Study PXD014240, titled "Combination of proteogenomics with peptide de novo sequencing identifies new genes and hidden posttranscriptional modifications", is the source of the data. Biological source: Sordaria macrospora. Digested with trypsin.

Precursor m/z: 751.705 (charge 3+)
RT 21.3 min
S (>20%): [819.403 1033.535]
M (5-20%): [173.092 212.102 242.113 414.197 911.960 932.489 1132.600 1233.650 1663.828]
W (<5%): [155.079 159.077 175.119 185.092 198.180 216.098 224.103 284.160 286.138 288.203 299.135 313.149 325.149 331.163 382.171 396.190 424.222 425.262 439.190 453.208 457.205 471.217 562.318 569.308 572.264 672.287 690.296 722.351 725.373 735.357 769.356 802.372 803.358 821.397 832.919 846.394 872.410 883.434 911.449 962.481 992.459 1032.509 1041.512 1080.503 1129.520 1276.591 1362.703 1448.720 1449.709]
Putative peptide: ATGTTGTGSASQTVTIPC[Carbamidomethyl]HHIR
Reliability: 0.99
Chemical formula: C92H153N31O33S | Backbone bonds with an ion: 14 of 21 | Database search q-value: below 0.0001 | Precursor neutral mass: 2252.093 Da | Stretches of unproven order: A1-T2, G3-T4, G6-T7, G8-Q12
Peaks accounted for:
155.079,b(2)-18
159.077,int TG
173.092,b(2)
175.119,y(1)
212.102,b(3)-18
216.098,int SQ
288.203,y(2)
313.149,b(4)-18
331.163,b(4)
414.197,b(5)-18
425.262,y(3)
471.217,b(6)-18
562.318,y(4)
572.264,b(7)-18
722.351,y(5)
802.372,y(6)-17
819.403,y(6)
911.449,y(17)^2
932.489,y(7)
1032.509,y(20)-17^2
1033.535,y(8)
1132.600,y(9)
1233.650,y(10)
1663.828,y(15)